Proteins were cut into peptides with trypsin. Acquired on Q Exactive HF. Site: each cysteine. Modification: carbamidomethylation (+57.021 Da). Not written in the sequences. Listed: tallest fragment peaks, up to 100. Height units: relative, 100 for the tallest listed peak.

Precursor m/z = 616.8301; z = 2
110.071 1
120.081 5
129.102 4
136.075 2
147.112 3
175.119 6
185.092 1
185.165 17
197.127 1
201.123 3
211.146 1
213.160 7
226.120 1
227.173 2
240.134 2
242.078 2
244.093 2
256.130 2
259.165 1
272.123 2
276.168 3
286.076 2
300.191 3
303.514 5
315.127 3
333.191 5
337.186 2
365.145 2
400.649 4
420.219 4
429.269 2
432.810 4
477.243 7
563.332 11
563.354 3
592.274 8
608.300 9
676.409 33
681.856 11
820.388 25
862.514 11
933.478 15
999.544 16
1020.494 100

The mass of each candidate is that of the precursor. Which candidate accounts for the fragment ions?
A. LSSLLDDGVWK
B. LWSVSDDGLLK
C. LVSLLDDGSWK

Answer: C, LVSLLDDGSWK. In terms of matched b and y ions, the counts are 3 for A, 2 for B and 10 for C.

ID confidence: very strong, 99%
Matched peaks: 147.112 = y1, 333.191 = y2, 420.219 = y3, 477.243 = y4, 592.274 = y5, 820.388 = y7, 933.478 = y8, 1020.494 = y9, 213.160 = b2, 300.191 = b3, 129.102 = y1-H2O, 185.165 = a2, 201.123 = internal SL, 227.173 = internal LL